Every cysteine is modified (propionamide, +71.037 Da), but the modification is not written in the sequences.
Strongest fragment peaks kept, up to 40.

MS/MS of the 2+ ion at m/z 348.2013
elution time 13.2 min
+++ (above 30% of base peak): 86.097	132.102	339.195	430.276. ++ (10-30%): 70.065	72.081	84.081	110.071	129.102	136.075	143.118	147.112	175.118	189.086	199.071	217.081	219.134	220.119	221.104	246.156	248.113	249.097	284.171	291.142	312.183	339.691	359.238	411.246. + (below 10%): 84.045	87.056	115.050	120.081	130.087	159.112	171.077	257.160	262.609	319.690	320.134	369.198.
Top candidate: GGGLVHR
Match confidence: very likely
Modified residues: none
Formula: C29H50N12O8
Monoisotopic mass: 694.3875 Da
Error: +0.8 ppm
Share of listed intensity explained: 36%
Protein match: Intercellular adhesion molecule N-terminal domain-containing protein (LOC132342121, A0A3Q1LWY8)
Protein positions: 274-280
Measured neutral mass: 694.388 Da
Fragment matches:
72.081 imm. V
86.097 imm. L/I
87.056 a_2+
110.071 imm. H
115.050 b_2+
175.118 y_1+
319.690 y_6++
339.195 prec-H2O++
339.691 prec-NH3++
411.246 y_3+

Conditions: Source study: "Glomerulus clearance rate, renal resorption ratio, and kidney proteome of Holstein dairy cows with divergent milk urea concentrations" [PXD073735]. Taxonomy: Bos taurus. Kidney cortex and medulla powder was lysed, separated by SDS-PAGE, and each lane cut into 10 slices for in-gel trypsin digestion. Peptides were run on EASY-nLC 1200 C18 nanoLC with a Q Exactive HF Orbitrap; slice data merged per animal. Experimental condition: strain: German Holstein; material: kidney cortex and medulla; medium: total mixed ration, 15% crude protein. Protease for the digest: trypsin. The spectra were recorded on Q Exactive HF.